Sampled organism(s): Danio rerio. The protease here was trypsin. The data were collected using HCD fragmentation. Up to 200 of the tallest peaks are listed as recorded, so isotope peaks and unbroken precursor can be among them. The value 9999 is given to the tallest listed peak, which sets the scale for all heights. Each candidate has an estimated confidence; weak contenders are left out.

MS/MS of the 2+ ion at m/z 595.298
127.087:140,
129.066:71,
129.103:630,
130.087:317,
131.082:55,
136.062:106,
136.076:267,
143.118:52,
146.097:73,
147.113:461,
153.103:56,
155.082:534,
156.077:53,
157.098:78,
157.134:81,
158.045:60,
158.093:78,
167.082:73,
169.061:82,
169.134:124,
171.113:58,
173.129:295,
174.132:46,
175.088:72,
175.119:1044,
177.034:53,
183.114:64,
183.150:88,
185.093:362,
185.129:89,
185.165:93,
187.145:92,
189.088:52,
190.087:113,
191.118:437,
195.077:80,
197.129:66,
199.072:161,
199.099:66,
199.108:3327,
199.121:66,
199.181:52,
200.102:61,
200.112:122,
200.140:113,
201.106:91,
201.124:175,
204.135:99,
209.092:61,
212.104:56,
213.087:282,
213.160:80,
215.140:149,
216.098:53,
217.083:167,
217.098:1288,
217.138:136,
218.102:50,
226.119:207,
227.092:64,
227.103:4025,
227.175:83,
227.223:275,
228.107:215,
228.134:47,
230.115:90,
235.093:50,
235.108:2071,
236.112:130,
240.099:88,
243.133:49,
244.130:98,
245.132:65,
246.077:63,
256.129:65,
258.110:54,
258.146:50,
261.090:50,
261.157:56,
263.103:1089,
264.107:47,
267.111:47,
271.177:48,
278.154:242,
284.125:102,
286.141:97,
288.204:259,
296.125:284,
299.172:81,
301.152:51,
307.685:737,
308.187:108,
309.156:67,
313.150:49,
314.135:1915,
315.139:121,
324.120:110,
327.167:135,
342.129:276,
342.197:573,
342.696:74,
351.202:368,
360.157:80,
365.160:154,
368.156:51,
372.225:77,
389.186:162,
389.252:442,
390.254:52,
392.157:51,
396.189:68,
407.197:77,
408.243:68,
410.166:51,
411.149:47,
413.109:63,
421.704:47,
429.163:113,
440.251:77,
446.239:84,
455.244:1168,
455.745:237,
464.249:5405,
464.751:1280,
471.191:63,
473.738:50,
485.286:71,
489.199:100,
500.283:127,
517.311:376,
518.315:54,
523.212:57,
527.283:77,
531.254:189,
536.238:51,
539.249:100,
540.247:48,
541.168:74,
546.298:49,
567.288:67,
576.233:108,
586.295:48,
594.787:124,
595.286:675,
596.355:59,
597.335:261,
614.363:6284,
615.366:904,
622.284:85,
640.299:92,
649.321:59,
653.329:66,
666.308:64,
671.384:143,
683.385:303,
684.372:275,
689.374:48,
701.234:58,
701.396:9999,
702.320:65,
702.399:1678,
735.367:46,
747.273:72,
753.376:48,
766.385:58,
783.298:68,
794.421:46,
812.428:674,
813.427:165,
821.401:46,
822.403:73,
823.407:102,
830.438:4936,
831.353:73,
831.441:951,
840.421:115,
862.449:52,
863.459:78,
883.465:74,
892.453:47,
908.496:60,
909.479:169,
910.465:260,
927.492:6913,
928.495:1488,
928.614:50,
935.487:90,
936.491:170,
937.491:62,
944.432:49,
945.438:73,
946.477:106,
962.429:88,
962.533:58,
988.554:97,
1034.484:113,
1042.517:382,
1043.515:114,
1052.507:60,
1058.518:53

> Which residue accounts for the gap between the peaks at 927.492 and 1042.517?
Between the peaks lies a gap of 115.025, matching aspartate (D), for which the residue mass is 115.027.

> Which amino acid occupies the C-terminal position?
R (arginine).

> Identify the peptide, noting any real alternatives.
FDPESPQTLR [confident]

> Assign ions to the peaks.
- 701.40: y6
- 927.49: y8
- 614.36: y5
- 464.25: y8(2+)
- 830.44: y7
- 227.10: int(PE)
- 199.11: int(PE-CO)
- 235.11: a2
- 314.14: int(PES)
- 702.40: y6 M+1
- 928.50: y8 M+1
- 464.75: y8(2+) M+1
- 455.24: y8-H2O(2+)
- 263.10: b2
- 175.12: y1
- 831.44: y7 M+1
- 615.37: y5 M+1
- 307.69: y5(2+)
- 812.43: y7-H2O
- 342.20: y6-H2O(2+)
- 389.25: y3
- 1042.52: y9
- 517.31: y4
- 351.20: y6(2+)
- 185.09: int(SP)
- 683.39: y6-H2O
- 296.13: int(PES-H2O)
- 213.09: int(DP)
- 342.13: int(DPE)
- 684.37: y6-NH3
- 597.34: y5-NH3
- 910.47: y8-NH3
- 288.20: y2
- 455.75: y8-H2O(2+) M+1
- 228.11: int(PE) M+1
- 226.12: int(PQ)
- 909.48: y8-H2O
- 217.08: int(ES)
- 813.43: y7-H2O M+1
- 199.07: int(ES-H2O)
- 215.14: int(TL)
- 327.17: int(PQT)
- 236.11: a2 M+1
- 500.28: y4-NH3
- 315.14: int(PES) M+1
- 1043.52: y9 M+1
- 429.16: int(DPES)
- 324.12: int(DPE-H2O)
- 576.23: b5
- 308.19: y5(2+) M+1
- 539.25: int(PESPQ)
- 489.20: b4
- 640.30: int(PESPQT)
- 187.15: int(TL-CO)
- 230.12: int(QT)
- 299.17: y5-NH3(2+)
- 360.16: b3
- 158.09: y1-NH3
- 157.10: int(SP-CO)
- 372.23: y3-NH3
- 440.25: int(PQTL)
- 342.70: y6-H2O(2+) M+1
- 167.08: int(SP-H2O)
- 309.16: int(PQT-H2O)
- 197.13: int(TL-H2O)
- 471.19: b4-H2O
- 209.09: int(PE-H2O)
- 212.10: int(QT-H2O)
- 518.32: y4 M+1
- 390.25: y3 M+1
- 189.09: int(ES-CO)
- 313.15: int(SPQ)
- 586.30: prec-H2O(2+)
- 271.18: y2-NH3
- 540.25: int(PESPQ) M+1
- 264.11: b2 M+1